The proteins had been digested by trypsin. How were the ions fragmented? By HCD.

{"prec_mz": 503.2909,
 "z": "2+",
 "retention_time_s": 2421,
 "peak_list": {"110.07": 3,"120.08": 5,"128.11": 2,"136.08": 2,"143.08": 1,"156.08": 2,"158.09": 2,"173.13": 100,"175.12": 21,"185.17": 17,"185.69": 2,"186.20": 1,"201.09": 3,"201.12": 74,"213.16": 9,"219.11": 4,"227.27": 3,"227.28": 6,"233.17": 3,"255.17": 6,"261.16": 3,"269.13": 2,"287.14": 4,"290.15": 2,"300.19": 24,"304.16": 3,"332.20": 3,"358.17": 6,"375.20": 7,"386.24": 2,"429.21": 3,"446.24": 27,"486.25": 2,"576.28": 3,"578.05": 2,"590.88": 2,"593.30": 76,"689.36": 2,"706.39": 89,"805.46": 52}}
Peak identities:
mz,ion
175.12,y1 +R
304.16,y2 +E
375.20,y3 +A
446.24,y4 +A
593.30,y5 +F
706.39,y6 +L
805.46,y7 +V
201.12,b2 +SL
300.19,b3 +V
158.09,y1-NH3
287.14,y2-NH3
358.17,y3-NH3
429.21,y4-NH3
576.28,y5-NH3
689.36,y6-NH3
173.13,a2
143.08,internal AA
185.17,internal LV-CO
201.09,internal AE
213.16,internal LV
219.11,internal FA
233.17,internal LF-CO
261.16,internal LF
290.15,internal FAA
332.20,internal LFA
120.08,Imm-F
Possible sequences: {"SLVLFAAER": "high, 99%"}
Modifications: none
Elemental formula: C46H76N12O13
Theoretical neutral mass: 1004.5655 Da
Intensity explained: 94%
Bonds covered: 7 of 8
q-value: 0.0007
Specificity: one end was not made by the enzyme
Order taken from the database: S1-L2